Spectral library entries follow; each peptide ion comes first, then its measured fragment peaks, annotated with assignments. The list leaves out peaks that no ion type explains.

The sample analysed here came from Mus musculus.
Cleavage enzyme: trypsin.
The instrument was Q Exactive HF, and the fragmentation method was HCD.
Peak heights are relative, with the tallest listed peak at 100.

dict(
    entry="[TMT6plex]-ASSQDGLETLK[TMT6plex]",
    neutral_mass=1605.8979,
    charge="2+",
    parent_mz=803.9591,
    data={230.170: (100, "whole tag"), 273.212: (20, "a1"), 301.207: (19, "b1"), 360.244: (4, "a2"), 376.275: (29, "y1"), 388.240: (4, "b2"), 447.276: (4, "a3"), 475.272: (4, "b3"), 489.360: (9, "y2"), 575.338: (3, "a4"), 590.407: (15, "y3"), 603.330: (4, "b4"), 718.357: (29, "b5"), 719.451: (8, "y4"), 775.380: (15, "b6"), 832.530: (2, "y5"), 860.467: (9, "a7"), 888.462: (9, "b7"), 889.555: (16, "y6"), 989.508: (2, "a8"), 1004.581: (4, "y7"), 1017.502: (14, "b8"), 1118.549: (4, "b9"), 1306.708: (7, "y10")}
)
Confidence: firm

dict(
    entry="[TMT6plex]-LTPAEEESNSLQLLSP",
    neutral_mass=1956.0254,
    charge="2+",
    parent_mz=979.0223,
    data={203.103: (25, "y2"), 230.171: (84, "whole tag"), 271.104: (29, "SNS-H2O internal"), 289.115: (8, "SNS internal"), 298.140: (11, "PAE internal"), 343.255: (38, "b1"), 355.234: (7, "LQL internal"), 444.302: (85, "b2"), 612.392: (75, "b4"), 741.436: (100, "b5"), 870.479: (66, "b6"), 981.510: (8, "b7-H2O"), 999.521: (46, "b7"), 1000.525: (51, "b7 isotope"), 1086.556: (8, "b8"), 1269.611: (7, "b10-H2O"), 1287.628: (7, "b10")}
)
Confidence: firm

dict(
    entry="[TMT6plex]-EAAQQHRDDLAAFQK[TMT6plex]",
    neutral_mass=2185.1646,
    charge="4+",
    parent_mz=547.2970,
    data={120.081: (100, "imm F"), 230.170: (35, "whole tag"), 244.157: (4, "y2-NH3 2+"), 276.135: (3, "FQ internal"), 331.218: (4, "a1"), 359.212: (6, "b1"), 376.276: (56, "y1"), 427.544: (16, "b9 3+"), 430.250: (14, "b2"), 473.293: (3, "a3"), 486.324: (4, "y2-H2O"), 487.308: (25, "y2-NH3"), 501.287: (13, "b3"), 504.334: (36, "y2"), 517.274: (2, "b7-NH3 2+"), 524.221: (5, "HRDD internal"), 525.787: (3, "b7 2+"), 574.787: (2, "b8-NH3 2+"), 583.300: (4, "b8 2+"), 629.346: (7, "b4"), 632.299: (9, "b9-NH3 2+"), 640.813: (46, "b9 2+"), 651.403: (11, "y3"), 697.355: (13, "b10 2+"), 722.442: (2, "y4"), 732.873: (8, "b11 2+"), 733.376: (9, "b11 2+ isotope"), 757.406: (5, "b5"), 768.394: (3, "b12 2+")}
)
Confidence: firm

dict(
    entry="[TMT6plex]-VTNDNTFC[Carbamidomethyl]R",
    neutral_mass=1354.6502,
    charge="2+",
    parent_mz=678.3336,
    data={120.081: (34, "imm F"), 133.043: (11, "imm C(cam)"), 158.093: (10, "y1-NH3"), 175.119: (38, "y1"), 216.098: (3, "TN internal"), 230.170: (100, "whole tag"), 301.244: (22, "a1"), 308.106: (8, "FC[Carbamidomethyl] internal"), 318.123: (27, "y2-NH3"), 329.238: (21, "b1"), 331.125: (9, "TND internal"), 335.149: (6, "y2"), 398.163: (3, "y6-NH3 2+"), 430.286: (9, "b2"), 445.168: (6, "TNDN internal"), 465.191: (6, "y3-NH3"), 482.218: (6, "y3"), 544.329: (12, "b3"), 583.265: (3, "y4"), 659.357: (31, "b4"), 680.282: (9, "y5-NH3"), 697.309: (38, "y5"), 756.374: (2, "b5-NH3"), 773.399: (20, "b5"), 812.337: (2, "y6"), 846.451: (10, "a6"), 874.446: (10, "b6"), 1027.425: (6, "y8")}
)
Confidence: firm

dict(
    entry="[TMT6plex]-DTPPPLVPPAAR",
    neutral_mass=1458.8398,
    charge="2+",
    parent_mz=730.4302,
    data={175.119: (46, "y1"), 230.170: (100, "whole tag"), 246.157: (5, "y2"), 266.150: (8, "PPA internal"), 308.197: (5, "PPL internal"), 337.187: (9, "PPAA internal"), 345.197: (66, "b1"), 397.220: (8, "y4-NH3"), 405.250: (7, "PPPL internal"), 407.265: (9, "PPLV internal"), 414.246: (5, "y4"), 418.250: (43, "a2"), 428.234: (8, "b2-H2O"), 446.245: (40, "b2"), 494.273: (30, "y5-NH3"), 504.318: (10, "PPPLV internal"), 511.299: (65, "y5"), 820.503: (9, "y8"), 917.558: (8, "y9"), 1014.609: (10, "y10")}
)
Confidence: firm

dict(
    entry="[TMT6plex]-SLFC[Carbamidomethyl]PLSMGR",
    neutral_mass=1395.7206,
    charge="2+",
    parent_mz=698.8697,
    data={120.081: (26, "imm F"), 133.043: (26, "imm C(cam)"), 158.092: (33, "y1-NH3"), 175.119: (47, "y1"), 183.149: (18, "PL-CO internal"), 201.123: (5, "LS internal"), 211.144: (14, "PL internal"), 215.114: (23, "y2-NH3"), 230.170: (100, "whole tag"), 232.140: (8, "y2"), 258.091: (5, "C[Carbamidomethyl]P internal"), 280.166: (16, "PLS-H2O internal"), 289.207: (24, "a1"), 298.176: (23, "PLS internal"), 308.106: (11, "FC[Carbamidomethyl] internal"), 317.202: (47, "b1"), 346.154: (7, "y3-NH3"), 363.181: (9, "y3"), 371.175: (19, "C[Carbamidomethyl]PL internal"), 402.291: (17, "a2"), 412.276: (5, "b2-H2O"), 421.191: (6, "LFC[Carbamidomethyl] internal"), 430.286: (47, "b2"), 433.186: (7, "y4-NH3"), 450.213: (11, "y4"), 458.207: (7, "C[Carbamidomethyl]PLS internal"), 549.360: (11, "a3"), 577.355: (61, "b3"), 643.323: (13, "y6-NH3"), 660.350: (30, "y6"), 709.391: (24, "a4"), 737.386: (56, "b4"), 803.354: (5, "y7-NH3"), 820.381: (17, "y7"), 947.521: (6, "b6"), 967.449: (19, "y8"), 1016.543: (5, "b7-H2O"), 1080.532: (8, "y9")}
)
Confidence: firm